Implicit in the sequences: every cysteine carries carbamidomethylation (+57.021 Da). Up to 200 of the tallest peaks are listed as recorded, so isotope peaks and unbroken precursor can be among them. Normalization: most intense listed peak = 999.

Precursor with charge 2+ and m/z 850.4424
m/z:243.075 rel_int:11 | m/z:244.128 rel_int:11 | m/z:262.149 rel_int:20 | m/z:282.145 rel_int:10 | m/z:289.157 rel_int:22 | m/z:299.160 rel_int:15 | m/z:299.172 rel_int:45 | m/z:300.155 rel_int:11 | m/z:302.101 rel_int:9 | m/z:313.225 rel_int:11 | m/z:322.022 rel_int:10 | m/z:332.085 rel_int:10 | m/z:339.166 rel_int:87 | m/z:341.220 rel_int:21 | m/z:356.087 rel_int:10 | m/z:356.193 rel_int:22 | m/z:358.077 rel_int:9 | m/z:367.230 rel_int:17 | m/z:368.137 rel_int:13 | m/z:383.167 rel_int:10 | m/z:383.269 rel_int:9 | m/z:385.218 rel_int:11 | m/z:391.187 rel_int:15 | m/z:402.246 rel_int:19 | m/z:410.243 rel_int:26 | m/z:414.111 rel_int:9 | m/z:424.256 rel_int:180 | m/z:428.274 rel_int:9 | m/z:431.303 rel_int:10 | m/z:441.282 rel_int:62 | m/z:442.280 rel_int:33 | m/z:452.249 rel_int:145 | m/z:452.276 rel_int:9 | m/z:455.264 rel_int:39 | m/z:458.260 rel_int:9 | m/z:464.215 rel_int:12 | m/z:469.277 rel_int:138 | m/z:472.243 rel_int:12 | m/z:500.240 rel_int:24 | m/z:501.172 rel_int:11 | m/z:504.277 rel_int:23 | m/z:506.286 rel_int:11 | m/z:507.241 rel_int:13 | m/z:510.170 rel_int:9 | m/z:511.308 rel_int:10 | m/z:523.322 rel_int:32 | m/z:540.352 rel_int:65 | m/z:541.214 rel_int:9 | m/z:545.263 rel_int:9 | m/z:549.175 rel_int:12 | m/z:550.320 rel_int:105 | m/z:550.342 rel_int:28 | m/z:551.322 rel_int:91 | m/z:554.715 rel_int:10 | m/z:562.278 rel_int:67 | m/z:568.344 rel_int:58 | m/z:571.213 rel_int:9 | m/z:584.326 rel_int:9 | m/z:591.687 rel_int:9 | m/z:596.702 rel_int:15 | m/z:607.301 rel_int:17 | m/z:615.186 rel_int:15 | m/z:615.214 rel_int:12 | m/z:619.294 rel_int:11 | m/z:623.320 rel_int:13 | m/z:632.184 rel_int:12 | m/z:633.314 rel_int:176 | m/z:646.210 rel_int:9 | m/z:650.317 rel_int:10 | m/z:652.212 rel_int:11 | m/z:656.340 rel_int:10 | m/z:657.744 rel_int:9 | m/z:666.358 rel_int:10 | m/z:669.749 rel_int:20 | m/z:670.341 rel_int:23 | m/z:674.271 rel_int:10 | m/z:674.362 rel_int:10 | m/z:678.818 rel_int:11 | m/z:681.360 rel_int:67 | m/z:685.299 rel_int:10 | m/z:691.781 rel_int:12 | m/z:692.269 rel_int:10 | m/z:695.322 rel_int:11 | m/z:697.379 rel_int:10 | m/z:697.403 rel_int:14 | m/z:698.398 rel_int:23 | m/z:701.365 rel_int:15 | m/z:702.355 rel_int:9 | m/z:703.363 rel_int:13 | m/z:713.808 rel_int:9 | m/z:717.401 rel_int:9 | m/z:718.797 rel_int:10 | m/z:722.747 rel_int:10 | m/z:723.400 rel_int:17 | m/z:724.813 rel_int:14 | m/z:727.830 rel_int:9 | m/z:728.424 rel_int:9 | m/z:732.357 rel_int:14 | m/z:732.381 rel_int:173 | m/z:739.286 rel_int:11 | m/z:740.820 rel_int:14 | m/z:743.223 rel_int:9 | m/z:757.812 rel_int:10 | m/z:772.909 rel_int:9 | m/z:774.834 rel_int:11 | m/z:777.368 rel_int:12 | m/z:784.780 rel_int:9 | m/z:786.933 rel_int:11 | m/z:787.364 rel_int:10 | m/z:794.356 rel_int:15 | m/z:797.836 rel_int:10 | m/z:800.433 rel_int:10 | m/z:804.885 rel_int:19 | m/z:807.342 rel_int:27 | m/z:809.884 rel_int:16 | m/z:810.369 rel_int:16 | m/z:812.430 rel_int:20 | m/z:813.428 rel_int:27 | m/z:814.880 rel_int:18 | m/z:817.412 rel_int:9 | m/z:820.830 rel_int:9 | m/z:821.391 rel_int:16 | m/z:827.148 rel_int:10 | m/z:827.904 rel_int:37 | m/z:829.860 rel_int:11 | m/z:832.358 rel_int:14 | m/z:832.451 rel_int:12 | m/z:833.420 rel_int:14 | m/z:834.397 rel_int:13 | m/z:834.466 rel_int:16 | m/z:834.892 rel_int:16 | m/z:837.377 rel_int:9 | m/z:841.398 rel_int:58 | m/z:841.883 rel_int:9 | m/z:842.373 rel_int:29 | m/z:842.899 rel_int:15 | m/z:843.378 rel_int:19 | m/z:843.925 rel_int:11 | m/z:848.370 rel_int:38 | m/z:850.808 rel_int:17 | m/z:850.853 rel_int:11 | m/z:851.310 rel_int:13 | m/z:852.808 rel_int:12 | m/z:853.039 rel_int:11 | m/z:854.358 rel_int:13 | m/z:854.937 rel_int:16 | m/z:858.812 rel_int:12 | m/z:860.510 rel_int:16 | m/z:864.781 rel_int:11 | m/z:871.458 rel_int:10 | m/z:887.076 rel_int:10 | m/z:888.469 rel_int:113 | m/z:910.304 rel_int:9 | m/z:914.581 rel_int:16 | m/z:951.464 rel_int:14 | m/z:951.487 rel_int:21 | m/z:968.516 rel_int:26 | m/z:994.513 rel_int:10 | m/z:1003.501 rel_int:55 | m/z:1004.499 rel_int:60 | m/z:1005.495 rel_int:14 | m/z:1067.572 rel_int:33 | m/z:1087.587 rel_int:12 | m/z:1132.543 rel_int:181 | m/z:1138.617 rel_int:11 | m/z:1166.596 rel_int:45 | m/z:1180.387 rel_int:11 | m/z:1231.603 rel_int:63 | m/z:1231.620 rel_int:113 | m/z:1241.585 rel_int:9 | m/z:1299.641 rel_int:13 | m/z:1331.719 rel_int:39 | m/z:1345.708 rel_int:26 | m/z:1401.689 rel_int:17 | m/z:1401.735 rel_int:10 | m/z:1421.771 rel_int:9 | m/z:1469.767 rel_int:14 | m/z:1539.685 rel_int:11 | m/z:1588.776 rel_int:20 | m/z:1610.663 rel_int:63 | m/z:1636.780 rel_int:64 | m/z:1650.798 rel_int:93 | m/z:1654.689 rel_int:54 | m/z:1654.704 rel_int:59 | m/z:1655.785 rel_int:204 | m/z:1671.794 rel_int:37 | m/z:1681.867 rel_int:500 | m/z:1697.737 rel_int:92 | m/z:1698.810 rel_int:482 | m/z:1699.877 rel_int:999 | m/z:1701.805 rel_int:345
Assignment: QGLGIVEDGVVACLGGR, probability 99%
Modifications: only the fixed ones; Molecular formula: C71H122N22O24S; Error: -1.2 ppm; Bonds covered: 10 of 16; Protein match: Imidazolonepropionase (hutI, B8H2S2); Position in protein: 20-36; Species: Caulobacter vibrioides; Order taken from the database: Q1-L3, G9-V10, L14-R17
Ion assignments: y(4) 402.246; y(5) 562.278; y(6) 633.314; y(7) 732.381; y(9) 888.469; y(10) 1003.501; y(11) 1132.543; y(12) 1231.603; y(14)++ 701.365; b(3) 299.172; b(4) 356.193; b(5) 469.277; b(6) 568.344; b(10) 968.516; b(11) 1067.572; b(12) 1138.617; y(4)-NH3 385.218; y(12)-H2O++ 607.301; b(3)-NH3 282.145; b(4)-NH3 339.166; b(5)-NH3 452.249; b(6)-H2O 550.342; b(10)-NH3 951.487; a(5) 441.282; a(6) 540.352; prec 1699.877; int(EDG) 302.101; int(GLGI) 341.220; y(10) 13C 1004.499; y(10) 13C2 1005.495

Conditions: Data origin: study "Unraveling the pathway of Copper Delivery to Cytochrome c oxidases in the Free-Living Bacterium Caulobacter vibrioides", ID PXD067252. Material from Caulobacter vibrioides NA1000 was analysed. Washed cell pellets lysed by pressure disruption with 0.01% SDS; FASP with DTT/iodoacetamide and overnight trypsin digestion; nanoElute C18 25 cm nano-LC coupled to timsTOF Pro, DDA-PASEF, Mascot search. The sample: strain: NA1000; material: whole cells. The enzyme used for digestion was trypsin. MS instrument: timsTOF Pro.